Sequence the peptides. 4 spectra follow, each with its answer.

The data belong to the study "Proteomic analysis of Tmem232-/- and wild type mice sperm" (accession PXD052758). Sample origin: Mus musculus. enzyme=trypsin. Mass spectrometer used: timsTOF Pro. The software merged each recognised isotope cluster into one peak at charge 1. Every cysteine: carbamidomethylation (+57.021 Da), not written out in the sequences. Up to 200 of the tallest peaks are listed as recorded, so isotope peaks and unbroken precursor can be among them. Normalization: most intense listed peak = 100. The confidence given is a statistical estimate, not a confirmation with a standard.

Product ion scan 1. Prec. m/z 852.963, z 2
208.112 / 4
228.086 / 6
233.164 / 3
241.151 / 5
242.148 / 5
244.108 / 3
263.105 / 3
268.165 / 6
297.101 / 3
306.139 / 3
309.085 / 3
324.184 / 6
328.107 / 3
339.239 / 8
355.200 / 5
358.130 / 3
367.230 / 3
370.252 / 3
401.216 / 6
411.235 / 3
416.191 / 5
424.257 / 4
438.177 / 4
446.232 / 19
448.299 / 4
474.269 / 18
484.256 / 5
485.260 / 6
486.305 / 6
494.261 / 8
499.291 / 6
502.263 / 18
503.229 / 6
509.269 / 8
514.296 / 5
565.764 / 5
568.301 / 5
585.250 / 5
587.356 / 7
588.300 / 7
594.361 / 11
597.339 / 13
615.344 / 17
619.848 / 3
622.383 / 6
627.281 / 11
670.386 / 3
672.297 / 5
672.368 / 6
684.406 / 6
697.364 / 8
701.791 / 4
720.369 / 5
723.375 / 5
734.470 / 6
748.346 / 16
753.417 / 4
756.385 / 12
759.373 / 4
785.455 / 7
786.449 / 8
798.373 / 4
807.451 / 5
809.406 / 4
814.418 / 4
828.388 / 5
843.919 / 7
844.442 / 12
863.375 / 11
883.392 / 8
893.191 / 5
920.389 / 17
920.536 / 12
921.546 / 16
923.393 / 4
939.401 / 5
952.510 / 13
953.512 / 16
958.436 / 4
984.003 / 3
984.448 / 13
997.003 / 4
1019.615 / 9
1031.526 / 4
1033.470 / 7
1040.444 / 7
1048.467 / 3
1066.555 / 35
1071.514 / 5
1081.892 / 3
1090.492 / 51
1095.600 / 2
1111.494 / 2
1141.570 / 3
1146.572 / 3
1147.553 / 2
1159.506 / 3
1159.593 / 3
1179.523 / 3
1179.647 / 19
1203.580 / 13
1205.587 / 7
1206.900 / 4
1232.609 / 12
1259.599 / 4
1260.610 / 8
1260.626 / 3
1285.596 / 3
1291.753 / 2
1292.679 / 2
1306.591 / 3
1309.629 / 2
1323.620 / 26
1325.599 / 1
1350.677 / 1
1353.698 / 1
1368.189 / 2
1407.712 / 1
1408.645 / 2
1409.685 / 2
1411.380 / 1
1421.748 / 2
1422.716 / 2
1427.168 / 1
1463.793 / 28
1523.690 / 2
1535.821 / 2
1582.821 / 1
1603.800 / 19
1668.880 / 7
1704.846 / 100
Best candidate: LGINQINPVYVEAFK (90%)
Peak assignments: 494.261: y4; 509.269: b5-17; 753.417: b7; 756.385: y6; 844.442: parent-17^2; 952.510: y8; 1066.555: y9; 1095.600: b10-17; 1179.647: y10; 1421.748: y12

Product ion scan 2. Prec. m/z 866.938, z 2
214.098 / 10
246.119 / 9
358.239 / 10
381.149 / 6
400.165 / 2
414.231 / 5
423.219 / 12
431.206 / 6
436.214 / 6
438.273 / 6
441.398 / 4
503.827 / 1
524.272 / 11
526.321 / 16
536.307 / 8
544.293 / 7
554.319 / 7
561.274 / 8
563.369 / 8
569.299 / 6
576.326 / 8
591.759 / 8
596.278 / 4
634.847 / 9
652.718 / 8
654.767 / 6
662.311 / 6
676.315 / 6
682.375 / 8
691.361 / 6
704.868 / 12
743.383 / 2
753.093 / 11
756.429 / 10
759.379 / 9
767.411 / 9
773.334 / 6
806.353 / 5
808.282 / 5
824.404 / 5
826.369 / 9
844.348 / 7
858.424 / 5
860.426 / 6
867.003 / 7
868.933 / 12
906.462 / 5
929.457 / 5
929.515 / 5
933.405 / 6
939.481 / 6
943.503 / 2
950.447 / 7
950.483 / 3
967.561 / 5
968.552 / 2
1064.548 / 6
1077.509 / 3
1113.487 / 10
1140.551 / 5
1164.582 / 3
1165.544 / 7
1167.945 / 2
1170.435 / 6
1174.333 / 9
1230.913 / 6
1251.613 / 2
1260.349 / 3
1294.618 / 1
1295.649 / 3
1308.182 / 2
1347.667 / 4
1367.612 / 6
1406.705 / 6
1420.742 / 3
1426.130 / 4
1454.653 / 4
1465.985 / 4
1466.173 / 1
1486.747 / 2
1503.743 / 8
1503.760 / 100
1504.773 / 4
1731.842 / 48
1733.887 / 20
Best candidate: TQPLETLQMDCLKR (90%)
Peak assignments: 423.219: b4-17; 554.319: int(PLETL); 576.326: y4; 682.375: int(PLETLQ); 691.361: y5; 743.383: y12-18^2; 858.424: parent-17^2; 950.447: y7; 1164.582: y9; 1406.705: y11; 1486.747: y12-17; 1503.760: y12; 1504.773: y12 M+1

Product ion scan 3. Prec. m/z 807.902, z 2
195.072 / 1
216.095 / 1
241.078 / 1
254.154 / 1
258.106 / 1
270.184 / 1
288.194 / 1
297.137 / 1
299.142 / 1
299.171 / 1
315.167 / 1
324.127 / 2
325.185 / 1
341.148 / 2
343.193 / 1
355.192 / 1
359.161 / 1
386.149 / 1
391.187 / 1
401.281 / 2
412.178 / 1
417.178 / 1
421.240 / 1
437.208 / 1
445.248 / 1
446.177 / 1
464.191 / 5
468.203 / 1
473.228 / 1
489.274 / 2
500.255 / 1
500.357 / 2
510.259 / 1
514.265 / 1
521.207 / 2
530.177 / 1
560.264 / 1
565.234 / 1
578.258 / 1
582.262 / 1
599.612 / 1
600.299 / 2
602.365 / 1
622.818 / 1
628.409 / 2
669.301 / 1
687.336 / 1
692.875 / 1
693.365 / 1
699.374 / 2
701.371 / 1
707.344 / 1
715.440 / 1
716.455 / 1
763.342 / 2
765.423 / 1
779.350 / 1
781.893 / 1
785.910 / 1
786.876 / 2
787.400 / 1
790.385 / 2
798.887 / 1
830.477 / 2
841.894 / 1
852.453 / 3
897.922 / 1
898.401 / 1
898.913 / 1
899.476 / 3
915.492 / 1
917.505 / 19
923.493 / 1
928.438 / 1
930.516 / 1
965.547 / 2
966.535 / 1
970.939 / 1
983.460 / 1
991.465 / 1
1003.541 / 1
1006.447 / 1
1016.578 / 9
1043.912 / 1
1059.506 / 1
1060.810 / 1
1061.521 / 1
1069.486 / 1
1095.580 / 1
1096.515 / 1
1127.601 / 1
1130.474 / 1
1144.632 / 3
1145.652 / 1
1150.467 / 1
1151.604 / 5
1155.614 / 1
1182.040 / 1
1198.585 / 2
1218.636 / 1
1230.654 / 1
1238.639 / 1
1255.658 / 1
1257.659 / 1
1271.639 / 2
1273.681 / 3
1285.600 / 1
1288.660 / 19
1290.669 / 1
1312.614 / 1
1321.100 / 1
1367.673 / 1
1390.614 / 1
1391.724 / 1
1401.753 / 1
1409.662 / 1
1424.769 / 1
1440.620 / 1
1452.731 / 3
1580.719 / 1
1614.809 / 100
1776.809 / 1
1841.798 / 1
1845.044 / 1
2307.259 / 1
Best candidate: YYHGELSYLNVTR (99%)
Peak assignments: 299.142: a2; 315.167: int(NVT); 324.127: int(HGE); 446.177: b3-18; 464.191: b3; 489.274: y4; 521.207: b4; 602.365: y5; 763.342: b6; 765.423: y6; 798.887: parent-18^2; 852.453: y7; 965.547: y8; 1151.604: y10; 1271.639: y11-17; 1288.660: y11

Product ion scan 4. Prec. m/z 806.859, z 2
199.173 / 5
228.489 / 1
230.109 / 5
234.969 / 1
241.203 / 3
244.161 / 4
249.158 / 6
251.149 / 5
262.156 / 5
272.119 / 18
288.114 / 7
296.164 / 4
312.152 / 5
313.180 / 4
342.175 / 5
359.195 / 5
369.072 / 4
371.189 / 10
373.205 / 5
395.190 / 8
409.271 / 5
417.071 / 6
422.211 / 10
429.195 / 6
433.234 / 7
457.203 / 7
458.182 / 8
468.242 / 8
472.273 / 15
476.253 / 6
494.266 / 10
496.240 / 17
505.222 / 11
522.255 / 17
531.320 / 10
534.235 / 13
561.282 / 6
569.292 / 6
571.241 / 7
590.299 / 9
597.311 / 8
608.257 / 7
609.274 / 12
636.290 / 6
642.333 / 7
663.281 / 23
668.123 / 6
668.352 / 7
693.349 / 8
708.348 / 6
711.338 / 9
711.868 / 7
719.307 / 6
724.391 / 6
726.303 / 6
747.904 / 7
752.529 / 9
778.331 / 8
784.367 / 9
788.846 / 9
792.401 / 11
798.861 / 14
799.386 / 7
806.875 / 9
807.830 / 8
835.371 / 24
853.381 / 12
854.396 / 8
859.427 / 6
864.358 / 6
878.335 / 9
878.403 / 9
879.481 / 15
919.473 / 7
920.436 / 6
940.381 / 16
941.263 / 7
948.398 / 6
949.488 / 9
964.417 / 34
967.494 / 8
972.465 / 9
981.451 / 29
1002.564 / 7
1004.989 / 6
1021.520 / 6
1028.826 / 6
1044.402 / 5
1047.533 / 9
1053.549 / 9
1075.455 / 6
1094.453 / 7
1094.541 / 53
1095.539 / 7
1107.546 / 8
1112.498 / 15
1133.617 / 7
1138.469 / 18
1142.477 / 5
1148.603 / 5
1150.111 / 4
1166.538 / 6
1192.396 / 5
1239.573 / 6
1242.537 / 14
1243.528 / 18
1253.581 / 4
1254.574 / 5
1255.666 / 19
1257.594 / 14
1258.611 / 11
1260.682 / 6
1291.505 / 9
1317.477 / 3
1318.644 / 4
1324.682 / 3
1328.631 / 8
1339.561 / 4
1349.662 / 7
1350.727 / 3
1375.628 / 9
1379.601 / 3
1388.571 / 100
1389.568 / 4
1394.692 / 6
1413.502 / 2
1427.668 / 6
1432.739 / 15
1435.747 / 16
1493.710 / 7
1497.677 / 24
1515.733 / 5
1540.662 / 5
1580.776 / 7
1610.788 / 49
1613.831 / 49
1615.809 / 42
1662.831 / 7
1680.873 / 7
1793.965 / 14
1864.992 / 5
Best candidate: GDVVMFEEATEEEK (90%)
Peak assignments: 272.119: b3; 371.189: b4; 534.235: y4; 778.331: b7; 835.371: y7; 964.417: y8; 1094.453: y9-17; 1242.537: y10